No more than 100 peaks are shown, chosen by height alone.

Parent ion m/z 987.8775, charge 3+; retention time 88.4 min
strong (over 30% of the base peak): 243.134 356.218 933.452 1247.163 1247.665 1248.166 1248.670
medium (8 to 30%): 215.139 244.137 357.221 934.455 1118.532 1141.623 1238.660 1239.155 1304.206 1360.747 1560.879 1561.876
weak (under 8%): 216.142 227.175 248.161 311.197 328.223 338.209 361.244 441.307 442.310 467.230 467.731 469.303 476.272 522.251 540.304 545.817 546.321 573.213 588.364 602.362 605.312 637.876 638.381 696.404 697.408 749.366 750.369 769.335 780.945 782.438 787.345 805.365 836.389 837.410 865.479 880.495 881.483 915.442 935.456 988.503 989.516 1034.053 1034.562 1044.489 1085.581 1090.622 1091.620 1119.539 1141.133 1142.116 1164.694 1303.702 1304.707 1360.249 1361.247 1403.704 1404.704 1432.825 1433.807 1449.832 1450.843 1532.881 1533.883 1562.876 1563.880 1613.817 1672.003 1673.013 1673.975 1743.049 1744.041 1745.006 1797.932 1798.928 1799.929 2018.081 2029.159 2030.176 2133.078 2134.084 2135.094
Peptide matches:
1. LELLPDTLLRPSPLLATGQPSGSEDLTK	confident
Calculated mass: 2960.6070 Da; Error: +1.2 ppm; Share of listed intensity explained: 87%; Backbone bonds with an ion: 16 of 27; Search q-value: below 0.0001; Species: Mus musculus; Measured neutral mass: 2960.611 Da; Order not shown by the fragments: L1-E2, P5-D6, T7-L8, L9-R10, P11-L14, G18-Q19, P20-S21, G22-S23, T27-K28
Fragment assignments: 1247.665 -> y_24++ iso1, 1247.163 -> y_24++, 1248.166 -> y_24++ iso2, 243.134 -> b_2+, 356.218 -> b_3+, 933.452 -> y_9+, 1248.670 -> y_24++ iso3, 934.455 -> y_9+ iso1, 215.139 -> a_2+, 357.221 -> b_3+ iso1, 1238.660 -> y_24-NH3++, 1118.532 -> y_11+, 1239.155 -> y_24-NH3++ iso1, 244.137 -> b_2+ iso1, 1304.206 -> y_25++ iso1, 1360.747 -> y_26++ iso1, 441.307 -> a_4+, 1141.133 -> y_22++, 1304.707 -> y_25++ iso2, 1303.702 -> y_25++, 1361.247 -> y_26++ iso2, 469.303 -> b_4+, 1119.539 -> y_11+ iso1, 935.456 -> y_9+ iso2, 1360.249 -> y_26++, 467.230 -> y_9++, 696.404 -> int(PDTLLR), 361.244 -> y_3+, 476.272 -> y_4+, 1164.694 -> b_10+, 749.366 -> y_7+, 1044.489 -> y_10-NH3+, 573.213 -> int(PSGSED), 248.161 -> y_2+, 227.175 -> int(LL), 915.442 -> y_9-H2O+, 1034.562 -> y_20++ iso1, 467.731 -> y_9++ iso1, 1797.932 -> y_18+, 1034.053 -> y_20++, 605.312 -> y_5+, 1403.704 -> y_14+, 697.408 -> int(PDTLLR) iso1, 1798.928 -> y_18+ iso1, 442.310 -> a_4+ iso1, 328.223 -> a_3+, 338.209 -> b_3-H2O+, 1404.704 -> y_14+ iso1, 216.142 -> a_2+ iso1, 750.369 -> y_7+ iso1, 2030.176 -> b_19+ iso1, 1743.049 -> b_16+, 522.251 -> y_10-H2O++, 1672.003 -> b_15+, 1744.041 -> b_16+ iso1, 1799.929 -> y_18+ iso2, 1673.013 -> b_15+ iso1, 540.304 -> int(PDTLL), 2029.159 -> b_19+

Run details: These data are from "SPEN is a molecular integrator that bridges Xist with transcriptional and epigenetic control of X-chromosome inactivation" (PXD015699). The sample under study is from Mus musculus. Sample conditions: material: nuclear extract; extract: GFP-trap immunoprecipitate. Digest: trypsin. The fragmentation method was HCD, and the measurements were made on Q Exactive HF-X.